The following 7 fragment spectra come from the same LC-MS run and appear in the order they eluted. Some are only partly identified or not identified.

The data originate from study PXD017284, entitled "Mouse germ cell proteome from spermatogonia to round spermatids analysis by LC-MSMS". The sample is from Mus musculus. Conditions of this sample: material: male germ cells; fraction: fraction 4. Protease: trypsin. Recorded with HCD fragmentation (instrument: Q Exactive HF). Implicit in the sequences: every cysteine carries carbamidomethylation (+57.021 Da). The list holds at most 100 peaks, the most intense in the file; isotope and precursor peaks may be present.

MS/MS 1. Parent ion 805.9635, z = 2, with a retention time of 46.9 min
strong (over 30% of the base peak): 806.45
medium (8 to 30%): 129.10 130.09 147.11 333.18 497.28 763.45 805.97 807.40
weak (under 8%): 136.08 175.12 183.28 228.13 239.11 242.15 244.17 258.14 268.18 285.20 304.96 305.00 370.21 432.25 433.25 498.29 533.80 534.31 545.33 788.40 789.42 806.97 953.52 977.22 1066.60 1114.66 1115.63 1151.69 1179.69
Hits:
* KRPN(deam)GVSAAALLVGEK 0.85
Modifications: deamidation on N4
Theoretical neutral mass: 1609.9152 Da
Assignments: y1-H2O = 129.10; y1-NH3 = 130.09; y1 = 147.11; y2-H2O = 258.14; b2-NH3 = 268.18; b2 = 285.20; y3 = 333.18; y4 = 432.25; y4 iso1 = 433.25; b4 = 497.28; b4 iso1 = 498.29; b11++ = 533.80; b11++ iso1 = 534.31; y5 = 545.33; prec++ = 805.97; b10 = 953.52; b11 = 1066.60; a12 = 1151.69; b12 = 1179.69

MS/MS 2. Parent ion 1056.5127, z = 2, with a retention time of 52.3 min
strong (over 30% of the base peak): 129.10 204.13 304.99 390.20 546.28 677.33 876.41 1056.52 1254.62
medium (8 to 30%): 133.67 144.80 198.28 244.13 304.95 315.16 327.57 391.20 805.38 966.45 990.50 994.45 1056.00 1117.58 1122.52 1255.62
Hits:
* KDSYYSIHQIAQMGVGEGK at M+1 0.99
Modifications: none
Theoretical neutral mass: 2110.0153 Da
Assignments: y1-H2O = 129.10; y2 = 204.13; b2 = 244.13; y3-H2O = 315.16; y4 = 390.20; y4 iso1 = 391.20; y6 = 546.28; y7 = 677.33; y8 = 805.38; y9 = 876.41; b8 = 994.45; y11 = 1117.58; b9 = 1122.52; y12 = 1254.62; y12 iso1 = 1255.62

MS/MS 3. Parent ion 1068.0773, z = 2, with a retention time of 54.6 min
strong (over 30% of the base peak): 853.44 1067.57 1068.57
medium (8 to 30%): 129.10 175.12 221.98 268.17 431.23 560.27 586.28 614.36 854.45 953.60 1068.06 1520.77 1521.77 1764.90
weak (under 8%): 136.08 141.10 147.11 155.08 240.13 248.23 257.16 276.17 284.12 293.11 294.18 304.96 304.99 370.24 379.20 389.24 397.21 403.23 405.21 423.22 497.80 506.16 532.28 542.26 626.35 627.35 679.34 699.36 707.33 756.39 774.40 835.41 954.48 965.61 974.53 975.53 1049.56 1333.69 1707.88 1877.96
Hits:
* KQLGSVSTGSTLQQSLELTR at M+2 0.40
* KQLGSVSTGSTLQ(deam)QSLELTR at M+1 0.25
* KQLGSVSTGSTLQQ(deam)SLELTR at M+1 0.25
The extra dalton could be deamidation or an isotope peak.
Assignments (best match): y1 = 175.12; b2-NH3 = 240.13; b2 = 257.16; y2 = 276.17; b3 = 370.24; y3 = 389.24; y5-NH3 = 614.36; b14-H2O++ = 699.36; y8 = 974.53; y8 iso1 = 975.53; y14 = 1520.77; y14 iso1 = 1521.77

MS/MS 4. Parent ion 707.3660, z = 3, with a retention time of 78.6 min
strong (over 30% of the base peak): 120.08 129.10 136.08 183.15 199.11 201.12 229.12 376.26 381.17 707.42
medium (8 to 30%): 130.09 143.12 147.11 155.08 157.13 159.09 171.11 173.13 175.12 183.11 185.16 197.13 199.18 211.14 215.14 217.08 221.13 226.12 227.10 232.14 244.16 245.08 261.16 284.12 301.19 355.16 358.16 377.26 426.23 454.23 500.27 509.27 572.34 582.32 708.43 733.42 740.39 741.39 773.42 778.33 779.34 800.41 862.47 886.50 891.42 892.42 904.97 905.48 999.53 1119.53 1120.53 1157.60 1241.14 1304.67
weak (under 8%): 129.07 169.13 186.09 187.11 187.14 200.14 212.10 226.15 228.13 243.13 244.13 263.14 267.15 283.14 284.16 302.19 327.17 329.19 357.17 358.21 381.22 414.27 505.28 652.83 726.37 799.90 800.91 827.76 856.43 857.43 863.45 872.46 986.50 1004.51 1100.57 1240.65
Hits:
* KAFNDSDIIDILSNPTLNK at M+2 0.85
Modifications: none
Theoretical neutral mass: 2117.1004 Da
Assignments: Imm-F = 120.08; y1-H2O = 129.10; y1-NH3 = 130.09; y1 = 147.11; b2-NH3 = 183.11; b2 = 200.14; y2-NH3 = 244.13; y2 = 261.16; y5 = 572.34; y7 = 773.42; b7 = 778.33; y8 = 886.50; b8 = 891.42; b8 iso1 = 892.42; b18++ = 986.50; b9 = 1004.51; b10 = 1119.53; b10 iso1 = 1120.53

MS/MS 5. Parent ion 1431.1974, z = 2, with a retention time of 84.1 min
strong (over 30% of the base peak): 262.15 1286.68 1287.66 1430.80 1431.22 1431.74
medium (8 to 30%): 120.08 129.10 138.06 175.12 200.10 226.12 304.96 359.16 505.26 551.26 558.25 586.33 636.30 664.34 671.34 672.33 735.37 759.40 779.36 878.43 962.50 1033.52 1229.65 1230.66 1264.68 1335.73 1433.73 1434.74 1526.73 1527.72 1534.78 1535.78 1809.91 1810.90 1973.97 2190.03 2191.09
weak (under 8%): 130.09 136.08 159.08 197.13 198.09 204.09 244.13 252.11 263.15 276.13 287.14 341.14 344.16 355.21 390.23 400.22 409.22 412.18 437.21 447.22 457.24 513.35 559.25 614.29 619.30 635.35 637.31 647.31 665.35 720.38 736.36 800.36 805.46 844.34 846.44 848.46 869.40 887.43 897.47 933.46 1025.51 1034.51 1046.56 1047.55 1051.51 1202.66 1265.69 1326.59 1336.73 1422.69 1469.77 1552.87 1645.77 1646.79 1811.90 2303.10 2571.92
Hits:
* DVGSAQLSEYFQ(deam)TFGPVANIVMDKDK at M+1 0.45
* DVGSAQLSEYFQTFGPVANIVMDKDK at M+2 0.40
The extra dalton could be deamidation or an isotope peak.
Assignments (best match): Imm-F = 120.08; y1-H2O = 129.10; y1-NH3 = 130.09; Imm-Y = 136.08; a3 = 244.13; SAQ internal = 287.14; b4-H2O = 341.14; GSAQ internal = 344.16; b4 = 359.16; y3 = 390.23; SAQL internal = 400.22; b5-H2O = 412.18; y4 = 505.26; b6 = 558.25; b6 iso1 = 559.25; y5 = 636.30; b7 = 671.34; y6 = 735.37; y14-NH3++ = 759.40; y7 = 848.46; b9-H2O = 869.40; b9 = 887.43; y8 = 962.50; y9 = 1033.52; y11 = 1229.65; y11 iso1 = 1230.66; y12 = 1286.68; b12 = 1326.59; y13 = 1433.73; y13 iso1 = 1434.74; y14 = 1534.78; y14 iso1 = 1535.78; y15-NH3 = 1646.79; y16 = 1810.90; y16 iso1 = 1811.90; y17 = 1973.97; y19 = 2190.03; y20 = 2303.10

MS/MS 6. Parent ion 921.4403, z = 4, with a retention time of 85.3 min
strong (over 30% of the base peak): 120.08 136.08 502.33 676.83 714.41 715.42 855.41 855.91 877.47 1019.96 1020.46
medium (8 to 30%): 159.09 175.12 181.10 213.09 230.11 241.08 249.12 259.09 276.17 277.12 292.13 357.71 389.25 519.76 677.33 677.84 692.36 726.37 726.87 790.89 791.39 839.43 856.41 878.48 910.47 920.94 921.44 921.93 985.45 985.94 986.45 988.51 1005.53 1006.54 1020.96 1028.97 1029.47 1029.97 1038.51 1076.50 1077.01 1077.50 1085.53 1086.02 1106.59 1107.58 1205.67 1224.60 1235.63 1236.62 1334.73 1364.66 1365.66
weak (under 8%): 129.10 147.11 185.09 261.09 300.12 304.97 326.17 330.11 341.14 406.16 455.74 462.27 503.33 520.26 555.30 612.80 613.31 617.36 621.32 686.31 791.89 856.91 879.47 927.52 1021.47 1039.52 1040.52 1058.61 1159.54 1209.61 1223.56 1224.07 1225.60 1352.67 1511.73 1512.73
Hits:
* RGPPFHFAQWQVEEMESLFEETQYPDLLTR at M+2 0.99
Modifications: none
Theoretical neutral mass: 3679.7406 Da
Assignments: Imm-F = 120.08; Imm-Y = 136.08; Imm-W = 159.09; y1 = 175.12; PD-CO internal = 185.09; PD internal = 213.09; TQ internal = 230.11; EE-H2O internal = 241.08; FE-CO internal = 249.12; EE internal = 259.09; EM internal = 261.09; y2 = 276.17; FE internal = 277.12; QY internal = 292.13; PDL internal = 326.17; y6++ = 357.71; y3 = 389.25; FEE internal = 406.16; b8++ = 455.74; y4 = 502.33; y4 iso1 = 503.33; b9++ = 519.76; b9++ iso1 = 520.26; b5 = 555.30; b10++ = 612.80; b10++ iso1 = 613.31; y5 = 617.36; b11++ = 676.83; b11++ iso1 = 677.33; b11++ iso2 = 677.84; b17+++ = 686.31; b6 = 692.36; y6 = 714.41; y6 iso1 = 715.42; b12++ = 726.37; b12++ iso1 = 726.87; b13++ = 790.89; b13++ iso1 = 791.39; b13++ iso2 = 791.89; b7 = 839.43; b14++ = 855.41; b14++ iso1 = 855.91; b14++ iso2 = 856.41; b14++ iso3 = 856.91; y7 = 877.47; y7 iso1 = 878.48; b8 = 910.47; prec++++ = 920.94; b16++ = 985.45; b16++ iso1 = 985.94; b16++ iso2 = 986.45; y8-NH3 = 988.51; y8 = 1005.53; y8 iso1 = 1006.54; b17-H2O++ = 1019.96; b17-H2O++ iso1 = 1020.46; b17-H2O++ iso2 = 1020.96; b17-H2O++ iso3 = 1021.47; b17++ = 1028.97; b17++ iso1 = 1029.47; b17++ iso2 = 1029.97; b9 = 1038.51; b9 iso1 = 1039.52; b9 iso2 = 1040.52; b18-H2O++ = 1076.50; b18-H2O++ iso1 = 1077.01; b18-H2O++ iso2 = 1077.50; y9 = 1106.59; y9 iso1 = 1107.58; b20++ = 1223.56; b20++ iso1 = 1224.07; b10 = 1224.60; b10 iso1 = 1225.60; y10 = 1235.63; b11 = 1352.67; y11 = 1364.66; y11 iso1 = 1365.66; y12 = 1511.73; y12 iso1 = 1512.73

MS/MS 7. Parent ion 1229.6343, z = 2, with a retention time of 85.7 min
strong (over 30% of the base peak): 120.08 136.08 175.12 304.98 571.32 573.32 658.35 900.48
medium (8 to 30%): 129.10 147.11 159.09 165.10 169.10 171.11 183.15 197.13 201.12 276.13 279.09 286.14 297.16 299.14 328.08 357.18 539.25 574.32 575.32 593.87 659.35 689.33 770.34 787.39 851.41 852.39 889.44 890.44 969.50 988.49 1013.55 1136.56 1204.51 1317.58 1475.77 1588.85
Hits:
* GLDYYTGVIYEAVLLESPAQAGK at M+1 0.90
Modifications: none
Theoretical neutral mass: 2456.2475 Da
Assignments: y1-H2O = 129.10; Imm-Y = 136.08; y1 = 147.11; PA internal = 169.10; b2 = 171.11; DY internal = 279.09; b3 = 286.14; PAQ internal = 297.16; y6 = 571.32; y7 = 658.35; y7 iso1 = 659.35; b7 = 770.34; y8 = 787.39; y9 = 900.48; y10 = 1013.55; y14 = 1475.77; y15 = 1588.85